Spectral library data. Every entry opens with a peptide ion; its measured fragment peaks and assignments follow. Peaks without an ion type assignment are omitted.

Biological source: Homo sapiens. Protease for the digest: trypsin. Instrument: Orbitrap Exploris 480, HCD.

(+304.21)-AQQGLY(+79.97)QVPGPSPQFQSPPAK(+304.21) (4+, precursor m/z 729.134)
[101.071,22] immonium Q
[120.081,12] immonium F
[155.082,10] int(PG)
[157.097,12] int(PS-CO)
[185.092,9] int(PS)
[198.124,7] int(PQ-CO)
[216.042,71] immonium Y(ph)
[226.119,28] int(PQ)
[276.134,6] int(QF)
[305.215,6] whole tag
[310.209,33] y3++
[339.167,17] int(PGPS)
[357.121,7] int(LY(+79.97))
[358.735,80] y4++
[372.096,28] int(Y(+79.97)Q)
[373.187,11] int(PQF)
[376.252,20] b1
[410.204,7] int(PSPQ)
[414.143,12] int(GLY(+79.97))
[451.320,21] y1
[485.180,7] int(LY(+79.97)Q)
[501.246,12] int(PQFQ)
[504.311,30] b2
[522.358,27] y2
[542.202,10] int(QGLY(+79.97))
[564.278,15] int(PGPSPQ)
[588.278,10] int(PQFQS)
[619.410,75] y3
[632.369,36] b3
[652.370,7] y9++
[672.364,6] b4-NH3
[689.391,79] b4
[716.463,100] y4
[774.480,11] a5
[785.449,11] b5-NH3
[802.474,76] b5
[803.496,27] y5
[821.450,43] y13++
[1045.505,27] b6
[1078.622,7] y7
[1173.563,33] b7
[1244.639,5] a8
[1272.632,22] b8
[1303.734,5] y9
Confidence: 99%

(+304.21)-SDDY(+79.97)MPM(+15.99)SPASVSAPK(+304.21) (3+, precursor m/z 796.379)
[104.053,6] immonium M
[141.102,8] int(PA-CO)
[157.097,4] int(SP-CO)
[159.113,4] int(SV-CO)
[169.097,15] int(PA)
[185.092,11] int(SP)
[187.108,3] int(SV)
[216.042,5] immonium Y(ph)
[238.118,24] int(SPA-H2O)
[245.095,23] int(PM(+15.99))
[256.129,16] int(SPA)
[274.690,9] y2++
[305.214,5] whole tag
[314.117,11] int(PM(+15.99)S-H2O)
[332.127,13] int(PM(+15.99)S)
[343.161,4] int(SPAS)
[355.198,4] int(PASV)
[392.246,5] b1
[451.319,13] y1
[500.217,3] int(PM(+15.99)SPA)
[507.272,9] b2
[548.372,100] y2
[619.408,15] y3
[622.300,17] b3
[706.441,29] y4
[805.509,11] y5
[865.329,36] b4
[892.542,8] y6
[963.579,4] y7
[968.376,21] a5
[978.361,5] b5-H2O
[996.370,90] b5
[1060.632,5] y8
[1093.422,4] b6
[1176.460,3] b7-CH4SO
[1240.459,12] b7
[1309.480,8] b8-H2O
[1310.483,8] b8-H2O isotope
[1327.491,4] b8
Confidence: 99%